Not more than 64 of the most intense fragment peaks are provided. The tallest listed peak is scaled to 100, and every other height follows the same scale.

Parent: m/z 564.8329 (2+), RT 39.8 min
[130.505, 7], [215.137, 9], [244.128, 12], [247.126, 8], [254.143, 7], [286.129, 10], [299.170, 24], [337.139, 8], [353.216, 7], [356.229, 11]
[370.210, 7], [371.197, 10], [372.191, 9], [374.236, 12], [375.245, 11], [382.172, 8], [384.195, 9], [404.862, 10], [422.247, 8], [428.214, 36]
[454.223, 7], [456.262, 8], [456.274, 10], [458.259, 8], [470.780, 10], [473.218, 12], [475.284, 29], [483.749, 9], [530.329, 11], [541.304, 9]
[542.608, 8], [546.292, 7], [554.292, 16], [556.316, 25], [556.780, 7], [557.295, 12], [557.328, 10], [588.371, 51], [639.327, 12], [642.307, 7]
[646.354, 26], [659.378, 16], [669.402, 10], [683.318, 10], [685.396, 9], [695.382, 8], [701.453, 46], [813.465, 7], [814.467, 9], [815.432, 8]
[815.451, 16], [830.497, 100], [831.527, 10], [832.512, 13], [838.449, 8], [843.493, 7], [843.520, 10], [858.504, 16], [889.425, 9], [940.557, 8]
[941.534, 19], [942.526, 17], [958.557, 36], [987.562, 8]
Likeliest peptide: (cam)-IQEILTQVK [0.90]
Modifications: carbamidomethylation on the N-terminus | Error: -3.3 ppm | Matched intensity: 48% | Bond coverage: 6 of 8 | Protein match: Insulin-like growth factor 2 mRNA-binding protein 3 (IGF2BP3, O00425) | Protein's organism: Homo sapiens | Order not shown by the fragments: Q7-K9
Labelled peaks: [(374.236, "y3"), (475.284, "y4"), (588.371, "y5"), (701.453, "y6"), (830.497, "y7"), (958.557, "y8"), (299.170, "b2"), (428.214, "b3"), (541.304, "b4"), (356.229, "y3-H2O"), (458.259, "y4-NH3"), (813.465, "y7-NH3"), (940.557, "y8-H2O"), (941.534, "y8-NH3"), (470.780, "y8-H2O++"), (556.316, "precursor-NH3++"), (215.137, "LT internal")]

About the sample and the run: The sample was obtained from Homo sapiens. Conditions of this sample: strain: FreeStyle 293-F; material: cells; treatment: GIP (1-42); dose: 1 µM; time: 10 min. Digestion of the proteins employed trypsin.